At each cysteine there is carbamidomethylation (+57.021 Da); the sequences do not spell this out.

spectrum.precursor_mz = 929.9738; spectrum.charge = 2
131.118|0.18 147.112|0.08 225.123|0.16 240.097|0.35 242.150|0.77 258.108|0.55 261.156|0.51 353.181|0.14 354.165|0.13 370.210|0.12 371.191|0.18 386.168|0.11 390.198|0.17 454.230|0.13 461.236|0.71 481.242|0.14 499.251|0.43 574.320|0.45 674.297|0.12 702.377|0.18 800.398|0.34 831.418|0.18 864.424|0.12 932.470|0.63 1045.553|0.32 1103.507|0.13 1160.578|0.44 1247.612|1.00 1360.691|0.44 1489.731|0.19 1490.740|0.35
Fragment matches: y1 (147.112) | b2-NH3 (225.123) | internal QE-H2O (240.097) | b2 (242.150) | internal QE (258.108) | y3 (261.156) | b3-NH3 (353.181) | b3 (370.210) | internal QEI (371.191) | internal QQE (386.168) | y4 (390.198) | y5 (461.236) | b4-H2O (481.242) | b4 (499.251) | y6 (574.320) | y7 (702.377) | y15-H2O++ (800.398) | y8 (831.418) | y16-H2O++ (864.424) | y9 (932.470) | y10 (1045.553) | y11 (1160.578) | y12 (1247.612) | y13 (1360.691) | y14 (1489.731)
Match: LQQEISDLTEQIAEGGK - 99%
Share of listed intensity explained: 89%; Cleavage: one end was not made by the enzyme

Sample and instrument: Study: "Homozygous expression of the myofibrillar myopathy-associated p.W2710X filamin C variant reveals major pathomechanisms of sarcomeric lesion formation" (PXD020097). Taxonomy: Mus musculus. The sample: material: soleus muscle fiber sarcoplasm, laser-microdissected; extract: tryptic digest. enzyme=trypsin. Source instrument: Q Exactive.